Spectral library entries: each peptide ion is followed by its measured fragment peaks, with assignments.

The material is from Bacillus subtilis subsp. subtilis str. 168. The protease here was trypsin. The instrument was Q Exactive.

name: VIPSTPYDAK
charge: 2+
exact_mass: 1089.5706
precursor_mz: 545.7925
Mz: [116.499, 129.102, 130.086, 147.113, 157.098, 167.082, 185.093, 185.165, 186.125, 199.180, 200.140, 211.073, 213.160, 214.119, 218.150, 268.132, 287.149, 304.834, 306.974, 333.177, 341.220, 376.152, 380.958, 593.293, 694.340, 781.380, 878.420, 1060.399]
height: [6, 22, 8, 17, 9, 16, 19, 100, 20, 13, 9, 60, 21, 16, 35, 28, 7, 5, 22, 8, 13, 6, 13, 41, 12, 31, 58, 8]
ion: [null, "y1-H2O", "y1-NH3", "y1", "int PS-CO", "int PS-H2O", "int PS", "a2", null, null, "y2-H2O", null, "b2", null, "y2", null, null, null, null, "y3", null, "int PYD", null, "y5", "y6", "y7", "y8", null]
Match confidence: 0.99